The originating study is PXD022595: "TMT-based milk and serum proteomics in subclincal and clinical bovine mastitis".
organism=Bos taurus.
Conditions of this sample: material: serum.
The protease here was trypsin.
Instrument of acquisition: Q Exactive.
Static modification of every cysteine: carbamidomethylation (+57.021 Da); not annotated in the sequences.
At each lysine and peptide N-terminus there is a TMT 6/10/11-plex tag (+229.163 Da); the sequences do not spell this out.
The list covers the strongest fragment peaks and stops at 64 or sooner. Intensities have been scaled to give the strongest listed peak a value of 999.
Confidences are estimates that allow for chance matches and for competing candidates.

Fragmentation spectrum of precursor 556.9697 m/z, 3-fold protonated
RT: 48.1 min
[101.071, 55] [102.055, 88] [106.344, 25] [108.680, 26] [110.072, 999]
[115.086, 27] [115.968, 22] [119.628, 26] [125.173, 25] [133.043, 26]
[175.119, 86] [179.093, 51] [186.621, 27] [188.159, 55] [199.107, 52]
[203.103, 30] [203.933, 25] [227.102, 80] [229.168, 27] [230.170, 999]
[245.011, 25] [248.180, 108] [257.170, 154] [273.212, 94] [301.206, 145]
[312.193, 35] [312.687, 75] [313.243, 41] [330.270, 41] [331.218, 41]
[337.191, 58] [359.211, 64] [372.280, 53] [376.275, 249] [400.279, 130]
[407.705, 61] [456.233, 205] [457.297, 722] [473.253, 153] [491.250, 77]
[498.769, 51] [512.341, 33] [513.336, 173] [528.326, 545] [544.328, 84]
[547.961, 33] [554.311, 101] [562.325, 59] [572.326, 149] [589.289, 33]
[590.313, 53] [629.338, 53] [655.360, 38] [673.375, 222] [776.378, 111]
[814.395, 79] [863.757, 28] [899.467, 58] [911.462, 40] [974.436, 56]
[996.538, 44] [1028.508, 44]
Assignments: y(1) = 376.275 | y(2) = 513.336 | y(2)(2+) = 257.170 | y(6) = 996.538 | y(6)(2+) = 498.769 | b(1) = 359.211 | b(2) = 473.253 | b(3) = 572.326 | b(4) = 673.375 | b(6) = 899.467 | b(7) = 1028.508 | y(3)-17(2+) = 312.687 | y(8)-17(2+) = 590.313 | b(2)-17 = 456.233 | b(3)-18 = 554.311 | b(4)-18 = 655.360 | a(1) = 331.218 | a(3) = 544.328 | internal TP = 199.107 | internal PE = 227.102 | immonium Q = 101.071 | immonium E = 102.055 | immonium H = 110.072 | tag ion = 230.170
Potential peptides:
1. ENVTPEEQHK: near certain, 99%
Chemical formula: C66[13C]8H119N17[15N]2O24
Explained intensity: 57%
Bond coverage: 8 of 9
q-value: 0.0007
Precursor neutral mass: 1667.887 Da
Order taken from the database: P5-E6